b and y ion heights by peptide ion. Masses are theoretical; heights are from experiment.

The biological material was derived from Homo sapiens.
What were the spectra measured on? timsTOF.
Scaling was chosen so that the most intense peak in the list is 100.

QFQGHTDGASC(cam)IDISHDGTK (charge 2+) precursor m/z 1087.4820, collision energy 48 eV
(305.182 100) <y(3)>, (557.268 81) <y(5)>,
(644.300 40) <y(6)>, (757.384 61) <y(7)>,
(814.348 35) <b(7)>, (872.411 55) <y(8)>,
(1302.553 34) <b(12)>, (1530.664 87) <b(14)>,
(1576.691 85) <y(15)>

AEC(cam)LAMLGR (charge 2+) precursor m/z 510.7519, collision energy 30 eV
(232.140 12) <y(2)>, (345.224 44) <y(3)>,
(361.118 17) <b(3)>, (476.265 34) <y(4)>,
(547.302 100) <y(5)>, (660.386 46) <y(6)>,
(820.417 32) <y(7)>, (949.459 9) <y(8)>

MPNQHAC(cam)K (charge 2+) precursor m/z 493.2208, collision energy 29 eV
(378.181 68) <y(3)>, (471.202 54) <b(4)>,
(515.240 100) <y(4)>, (608.261 61) <b(5)>,
(643.298 66) <y(5)>, (757.341 25) <y(6)>,
(854.394 85) <y(7)>

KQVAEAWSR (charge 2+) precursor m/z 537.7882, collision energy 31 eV
(356.229 94) <b(3)>, (448.230 71) <y(3)>,
(519.267 63) <y(4)>, (648.310 77) <y(5)>,
(719.347 99) <y(6)>, (818.416 100) <y(7)>,
(900.457 36) <b(8)>, (946.474 100) <y(8)>

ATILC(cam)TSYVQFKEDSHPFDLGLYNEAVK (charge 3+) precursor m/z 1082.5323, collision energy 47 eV
(559.291 70) <b(5)>, (683.356 99) <y(12)(2+)>,
(723.367 49) <y(6)>, (836.451 95) <y(7)>,
(872.417 61) <b(15)(2+)>, (893.473 36) <y(8)>,
(917.436 85) <y(16)(2+)>, (940.946 30) <b(16)(2+)>,
(1119.047 69) <y(19)(2+)>, (1120.520 38) <b(19)(2+)>,
(1168.582 40) <y(20)(2+)>, (1262.115 100) <b(22)(2+)>,
(1293.629 83) <y(22)(2+)>, (1365.705 81) <y(12)>,
(1424.168 15) <y(24)(2+)>

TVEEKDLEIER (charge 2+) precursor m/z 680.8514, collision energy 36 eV
(304.162 49) <y(2)>, (330.166 81) <b(3)>,
(417.246 7) <y(3)>, (459.209 24) <b(4)>,
(546.288 100) <y(4)>, (587.304 39) <b(5)>,
(659.372 94) <y(5)>, (774.399 56) <y(6)>,
(902.494 54) <y(7)>, (944.457 47) <b(8)>,
(1031.537 48) <y(8)>, (1160.579 84) <y(9)>

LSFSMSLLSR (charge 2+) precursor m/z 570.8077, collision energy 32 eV
(262.151 66) <y(2)>, (375.235 52) <y(3)>,
(488.319 38) <y(4)>, (575.351 100) <y(5)>,
(706.392 88) <y(6)>, (766.380 64) <b(7)>,
(793.424 64) <y(7)>, (940.492 38) <y(8)>,
(1027.524 26) <y(9)>

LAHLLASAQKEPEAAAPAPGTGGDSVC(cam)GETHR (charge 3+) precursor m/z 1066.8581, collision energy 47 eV
(322.187 46) <b(3)>, (619.393 35) <b(6)>,
(706.425 59) <b(7)>, (715.310 100) <y(14)(2+)>,
(799.355 52) <y(16)(2+)>, (801.436 91) <b(16)(2+)>,
(885.481 51) <b(18)(2+)>, (945.421 38) <y(8)>,
(1018.958 81) <y(21)(2+)>, (1162.658 8) <b(11)>,
(1174.491 56) <y(11)>, (1247.075 26) <y(25)(2+)>,
(1326.109 51) <y(27)(2+)>, (1329.153 56) <b(28)(2+)>,
(1597.702 30) <y(16)>

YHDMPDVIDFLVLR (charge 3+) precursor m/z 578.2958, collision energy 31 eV
(301.130 40) <b(2)>, (387.271 44) <y(3)>,
(416.156 19) <b(3)>, (438.271 100) <y(7)(2+)>,
(500.355 77) <y(4)>, (547.197 76) <b(4)>,
(647.424 70) <y(5)>, (759.277 64) <b(6)>,
(762.451 54) <y(6)>, (858.345 52) <b(7)>,
(875.535 58) <y(7)>, (974.603 54) <y(8)>,
(1086.456 35) <b(9)>

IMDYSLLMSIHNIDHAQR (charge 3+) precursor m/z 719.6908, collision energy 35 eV
(245.132 32) <b(2)>, (360.159 42) <b(3)>,
(495.747 55) <y(8)(2+)>, (511.274 100) <y(4)>,
(523.222 25) <b(4)>, (595.805 30) <y(10)(2+)>,
(626.300 33) <y(5)>, (661.325 33) <y(11)(2+)>,
(717.867 35) <y(12)(2+)>, (723.338 23) <b(6)>,
(739.385 15) <y(6)>, (766.386 27) <b(13)(2+)>,
(774.409 56) <y(13)(2+)>, (817.925 52) <y(14)(2+)>,
(836.422 25) <b(7)>, (853.427 16) <y(7)>,
(899.457 37) <y(15)(2+)>, (956.970 35) <y(16)(2+)>,
(990.486 50) <y(8)>, (1022.491 42) <y(17)(2+)>,
(1103.570 33) <y(9)>, (1190.603 11) <y(10)>,
(1321.643 18) <y(11)>, (1434.727 20) <y(12)>

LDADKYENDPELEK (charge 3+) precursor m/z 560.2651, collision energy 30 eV
(229.118 65) <b(2)>, (276.155 34) <y(2)>,
(308.171 33) <y(5)(2+)>, (353.674 11) <b(6)(2+)>,
(389.239 36) <y(3)>, (518.282 32) <y(4)>,
(543.277 32) <b(5)>, (615.335 78) <y(5)>,
(632.806 48) <y(10)(2+)>, (690.320 52) <y(11)(2+)>,
(706.341 57) <b(6)>, (725.838 39) <y(12)(2+)>,
(730.362 41) <y(6)>, (766.841 39) <b(13)(2+)>,
(783.352 100) <y(13)(2+)>, (835.383 17) <b(7)>,
(844.405 39) <y(7)>, (949.426 30) <b(8)>,
(973.447 20) <y(8)>, (1136.511 14) <y(9)>,
(1290.548 27) <b(11)>

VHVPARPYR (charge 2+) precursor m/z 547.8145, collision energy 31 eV
(237.135 61) <b(2)>, (336.203 55) <b(3)>,
(435.235 96) <y(3)>, (591.336 59) <y(4)>,
(660.394 18) <b(6)>, (662.373 87) <y(5)>,
(759.426 100) <y(6)>, (858.494 58) <y(7)>

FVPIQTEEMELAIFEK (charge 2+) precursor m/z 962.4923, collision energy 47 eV
(276.155 81) <y(2)>, (423.224 100) <y(3)>,
(536.308 33) <y(4)>, (607.345 52) <y(5)>,
(720.429 31) <y(6)>, (1339.645 43) <y(11)>,
(1467.704 39) <y(12)>

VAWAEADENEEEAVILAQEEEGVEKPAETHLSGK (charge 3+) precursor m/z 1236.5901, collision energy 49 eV
(357.192 67) <b(3)>, (428.229 46) <b(4)>,
(541.309 87) <y(5)>, (557.272 100) <b(5)>,
(628.309 73) <b(6)>, (741.383 82) <y(14)(2+)>,
(743.336 47) <b(7)>, (872.378 74) <b(8)>,
(939.489 23) <y(9)>, (969.974 89) <y(18)(2+)>,
(1168.111 64) <y(22)(2+)>, (1540.731 10) <y(28)(2+)>,
(1576.249 52) <y(29)(2+)>, (1640.771 23) <y(30)(2+)>